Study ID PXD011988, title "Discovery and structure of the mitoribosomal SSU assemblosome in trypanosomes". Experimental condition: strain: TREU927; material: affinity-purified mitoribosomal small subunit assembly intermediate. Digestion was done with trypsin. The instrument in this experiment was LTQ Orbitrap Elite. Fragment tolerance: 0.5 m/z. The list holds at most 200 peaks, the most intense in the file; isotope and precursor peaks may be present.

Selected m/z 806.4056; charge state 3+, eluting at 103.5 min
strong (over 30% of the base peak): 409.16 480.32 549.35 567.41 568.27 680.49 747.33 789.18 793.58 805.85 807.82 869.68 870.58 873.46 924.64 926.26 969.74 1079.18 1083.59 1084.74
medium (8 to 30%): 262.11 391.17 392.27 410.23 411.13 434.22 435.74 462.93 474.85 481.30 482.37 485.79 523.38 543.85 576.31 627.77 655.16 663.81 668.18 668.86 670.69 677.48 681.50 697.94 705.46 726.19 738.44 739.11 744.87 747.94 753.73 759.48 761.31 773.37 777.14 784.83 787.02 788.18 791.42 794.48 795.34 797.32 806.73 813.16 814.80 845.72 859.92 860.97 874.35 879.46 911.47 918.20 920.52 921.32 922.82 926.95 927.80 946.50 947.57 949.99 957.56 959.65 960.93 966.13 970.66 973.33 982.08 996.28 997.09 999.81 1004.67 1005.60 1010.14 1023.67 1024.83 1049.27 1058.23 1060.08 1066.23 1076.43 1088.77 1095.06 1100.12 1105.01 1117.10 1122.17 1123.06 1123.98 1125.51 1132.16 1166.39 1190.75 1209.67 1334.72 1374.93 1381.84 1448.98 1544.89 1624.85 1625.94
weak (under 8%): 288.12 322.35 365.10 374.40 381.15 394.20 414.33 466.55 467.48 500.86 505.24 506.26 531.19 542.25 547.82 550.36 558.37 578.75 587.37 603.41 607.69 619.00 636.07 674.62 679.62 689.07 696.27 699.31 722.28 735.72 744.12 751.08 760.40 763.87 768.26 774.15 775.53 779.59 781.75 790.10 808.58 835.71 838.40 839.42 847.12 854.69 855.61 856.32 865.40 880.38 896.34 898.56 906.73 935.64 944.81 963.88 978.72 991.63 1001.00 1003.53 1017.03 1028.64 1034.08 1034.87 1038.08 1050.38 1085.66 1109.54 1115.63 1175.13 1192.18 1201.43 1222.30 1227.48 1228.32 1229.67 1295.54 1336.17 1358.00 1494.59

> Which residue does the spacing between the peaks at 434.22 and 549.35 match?
With a residue mass of 115.03, aspartate (D) matches the gap of 115.13.

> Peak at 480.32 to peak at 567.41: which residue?
The step is 87.09; serine (S) has residue mass 87.03 and matches it.

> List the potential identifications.
C[Carbamidomethyl]ASDDPNLPLPDVVMILSAFSR
Posterior probability: 0.90

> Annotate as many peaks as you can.
y3 +FSR = 409.16 | y4 +A = 480.32 | y5 +S = 567.41 | y6 +L = 680.49 | y7 +I = 793.58 | y8 +M = 924.64 | y9 +V = 1023.67 | y12^2+ +PDV = 668.18 | y14 +PL = 1544.89 | b4 = 434.22 | b5 +D = 549.35 | b8 +PNL = 873.46 | b10 +PL = 1083.59 | b13^2+ +PDV = 697.94 | b14^2+ +V = 747.33 | b15 +M = 1624.85 | b15^2+ = 813.16 | b16^2+ +I = 869.68 | b17^2+ +L = 926.26 | b18^2+ +S = 969.74 | b21^2+ +AFS = 1122.17 | y3-NH3 = 392.27 | y7-H2O = 775.53 | b19-H2O^2+ = 996.28 | y4 isotope = 481.30 | y5 isotope = 568.27 | y6 isotope = 681.50 | y7 isotope = 794.48 | b8 isotope = 874.35 | y9 isotope = 1024.83 | b10 isotope = 1084.74 | b15 isotope = 1625.94

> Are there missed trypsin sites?
No missed cleavages.

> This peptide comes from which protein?
RNA-editing substrate-binding complex 6 protein domain-containing protein (Tb10.6k15.0310, Q389X9), residues 676 to 697.